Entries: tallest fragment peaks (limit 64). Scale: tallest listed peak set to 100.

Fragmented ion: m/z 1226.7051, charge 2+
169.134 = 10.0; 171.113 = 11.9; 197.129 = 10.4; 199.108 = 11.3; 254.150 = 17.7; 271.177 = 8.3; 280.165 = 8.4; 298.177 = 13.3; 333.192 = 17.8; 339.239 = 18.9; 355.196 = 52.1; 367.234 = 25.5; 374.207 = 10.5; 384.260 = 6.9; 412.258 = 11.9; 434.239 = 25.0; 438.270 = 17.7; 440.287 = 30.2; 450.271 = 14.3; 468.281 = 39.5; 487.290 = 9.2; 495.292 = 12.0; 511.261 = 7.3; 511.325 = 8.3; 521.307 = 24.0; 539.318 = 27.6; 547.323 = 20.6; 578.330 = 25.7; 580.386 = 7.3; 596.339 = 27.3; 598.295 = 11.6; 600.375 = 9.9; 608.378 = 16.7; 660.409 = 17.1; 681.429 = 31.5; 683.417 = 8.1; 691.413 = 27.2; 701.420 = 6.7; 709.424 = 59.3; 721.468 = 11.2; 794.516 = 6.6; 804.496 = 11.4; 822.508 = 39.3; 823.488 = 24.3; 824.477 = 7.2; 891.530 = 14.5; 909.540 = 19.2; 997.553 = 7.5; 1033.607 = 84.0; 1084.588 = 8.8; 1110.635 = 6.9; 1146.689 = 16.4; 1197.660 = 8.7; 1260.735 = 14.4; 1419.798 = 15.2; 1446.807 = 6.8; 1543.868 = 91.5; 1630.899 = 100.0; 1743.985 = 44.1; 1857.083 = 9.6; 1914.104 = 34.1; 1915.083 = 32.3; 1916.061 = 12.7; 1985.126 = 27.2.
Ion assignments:
333.192  y2
434.239  y3
547.323  y4
660.409  y5
1033.607  y8
1146.689  y9
1260.735  y10
1446.807  y11
1543.868  y12
1630.899  y13
1743.985  y14
1857.083  y15
1914.104  y16
1985.126  y17
199.108  b2
298.177  b3
355.196  b4
468.281  b5
539.318  b6
596.339  b7
709.424  b8
822.508  b9
909.540  b10
1419.798  b14
280.165  b3-H2O
450.271  b5-H2O
521.307  b6-H2O
578.330  b7-H2O
691.413  b8-H2O
804.496  b9-H2O
891.530  b10-H2O
171.113  a2
440.287  a5
511.325  a6
681.429  a8
794.516  a9
169.134  internal PV-CO
197.129  internal PV
254.150  internal PVG
367.234  internal PVGI
374.207  internal PLY
438.270  internal NLPL
487.290  internal LPLY
495.292  internal PVGIAG
600.375  internal PLYLL
701.420  internal PLYLLT
First choice: TPVGIAGLISPWNLPLYLLTWK [very high, 99%]
Modified residues: none
Precursor mass error: +1.1 ppm
Explained intensity: 84%
Bonds covered: 17 of 21
Precursor neutral mass: 2451.396 Da
Order not shown by the fragments: T1-P2, P15-Y17, W21-K22

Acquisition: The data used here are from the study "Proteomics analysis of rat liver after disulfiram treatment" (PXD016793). Biological source: Rattus norvegicus. Proteins were subjected to digestion with trypsin. The fragmentation method was HCD, and the measurements were made on Q Exactive.